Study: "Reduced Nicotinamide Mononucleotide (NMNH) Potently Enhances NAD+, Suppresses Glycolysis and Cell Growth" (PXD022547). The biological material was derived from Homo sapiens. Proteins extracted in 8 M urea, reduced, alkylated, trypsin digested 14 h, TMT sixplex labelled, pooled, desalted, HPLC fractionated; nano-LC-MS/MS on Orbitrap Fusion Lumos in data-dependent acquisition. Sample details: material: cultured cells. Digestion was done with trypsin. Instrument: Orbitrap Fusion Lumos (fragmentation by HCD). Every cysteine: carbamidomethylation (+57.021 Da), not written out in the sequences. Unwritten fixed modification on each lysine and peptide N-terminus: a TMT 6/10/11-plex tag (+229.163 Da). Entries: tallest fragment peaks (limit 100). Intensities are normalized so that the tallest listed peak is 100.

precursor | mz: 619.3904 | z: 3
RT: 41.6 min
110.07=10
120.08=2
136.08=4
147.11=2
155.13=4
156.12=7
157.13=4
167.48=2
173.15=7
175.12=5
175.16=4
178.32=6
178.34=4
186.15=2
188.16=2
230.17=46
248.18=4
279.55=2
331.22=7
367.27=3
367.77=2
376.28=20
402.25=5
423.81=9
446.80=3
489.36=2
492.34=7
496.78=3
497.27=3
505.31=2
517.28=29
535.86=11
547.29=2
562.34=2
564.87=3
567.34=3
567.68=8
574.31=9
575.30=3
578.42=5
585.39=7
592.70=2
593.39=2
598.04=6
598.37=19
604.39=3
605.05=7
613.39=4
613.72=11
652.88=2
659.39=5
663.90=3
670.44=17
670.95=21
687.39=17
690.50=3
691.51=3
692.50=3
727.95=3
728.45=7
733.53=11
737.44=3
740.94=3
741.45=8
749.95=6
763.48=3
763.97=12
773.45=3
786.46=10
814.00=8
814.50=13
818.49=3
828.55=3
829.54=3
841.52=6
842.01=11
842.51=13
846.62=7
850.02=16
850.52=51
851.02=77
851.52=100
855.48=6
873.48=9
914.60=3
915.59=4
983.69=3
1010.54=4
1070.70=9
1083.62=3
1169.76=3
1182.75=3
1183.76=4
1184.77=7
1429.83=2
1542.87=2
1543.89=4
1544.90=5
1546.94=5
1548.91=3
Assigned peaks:
110.07  imm(H)
230.17  whole tag
331.22  b1+
367.27  y2++
376.28  y1+
402.25  b2+
423.81  y3++
492.34  y4++
496.78  b8-H2O++
517.28  b3+
535.86  y5++
574.31  b4+
585.39  y6++
613.39  precursor-H2O+++
613.72  precursor-NH3+++
659.39  a5+
670.44  y8++
670.95  y8++ isotope
687.39  b5+
727.95  y9++
733.53  y2+
740.94  b10++
763.48  y10++
786.46  b6+
846.62  y3+
855.48  b7-H2O+
873.48  b7+
1010.54  b8+
1070.70  y5+
Rank 1: TADGIVSHLKK [very strong]
Calculated monoisotopic mass: 1855.1500 Da; Intensity explained: 36%; Backbone bonds with an ion: 10 of 10; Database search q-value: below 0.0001; Organism: Homo sapiens; Neutral mass: 1855.149 Da; Stretches of unproven order: none